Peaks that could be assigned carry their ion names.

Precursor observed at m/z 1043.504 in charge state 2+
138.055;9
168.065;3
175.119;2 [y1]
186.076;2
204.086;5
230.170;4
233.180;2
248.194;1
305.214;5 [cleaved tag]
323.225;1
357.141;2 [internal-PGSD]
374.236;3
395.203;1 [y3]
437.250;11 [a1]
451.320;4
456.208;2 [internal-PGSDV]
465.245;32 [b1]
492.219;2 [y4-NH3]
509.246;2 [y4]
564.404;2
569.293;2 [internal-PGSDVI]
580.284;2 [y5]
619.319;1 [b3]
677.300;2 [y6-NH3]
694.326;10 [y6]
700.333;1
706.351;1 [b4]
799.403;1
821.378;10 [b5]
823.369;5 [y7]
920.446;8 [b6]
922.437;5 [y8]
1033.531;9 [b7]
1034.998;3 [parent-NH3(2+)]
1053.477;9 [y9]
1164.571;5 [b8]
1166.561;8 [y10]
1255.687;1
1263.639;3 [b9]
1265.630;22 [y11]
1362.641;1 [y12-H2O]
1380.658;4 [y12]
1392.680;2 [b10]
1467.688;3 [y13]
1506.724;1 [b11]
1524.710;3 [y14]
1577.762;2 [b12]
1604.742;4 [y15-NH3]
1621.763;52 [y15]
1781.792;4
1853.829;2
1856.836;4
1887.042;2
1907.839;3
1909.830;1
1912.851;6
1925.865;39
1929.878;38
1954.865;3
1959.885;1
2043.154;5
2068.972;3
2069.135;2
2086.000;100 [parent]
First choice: [+304.2071]-C[+57.0215]PGSDVIMVENANYGR
Confidence in the match: 99%
Other contenders: none
Mods: a TMTpro tag on the N-terminus and carbamidomethylation on C1; Molecular formula: C81[13C]7H141N23[15N]2O29S2; Explained intensity: 69%; Organism: Rattus norvegicus; Order not shown by the fragments: Y14-G15

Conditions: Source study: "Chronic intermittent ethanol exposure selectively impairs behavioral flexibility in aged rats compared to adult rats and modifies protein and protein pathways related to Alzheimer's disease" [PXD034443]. The origin of the sample is Rattus norvegicus. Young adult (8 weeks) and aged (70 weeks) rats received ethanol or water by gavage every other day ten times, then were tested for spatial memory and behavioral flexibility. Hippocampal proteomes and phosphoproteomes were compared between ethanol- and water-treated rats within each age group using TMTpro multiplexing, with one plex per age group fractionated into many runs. Experimental condition: material: hippocampus; time: young adult (8 weeks old at start); tmt mix: ethanol gavage and water gavage rats; fraction: 17. Digestion of the proteins employed trypsin. Tandem mass spectra were obtained on Q Exactive HF.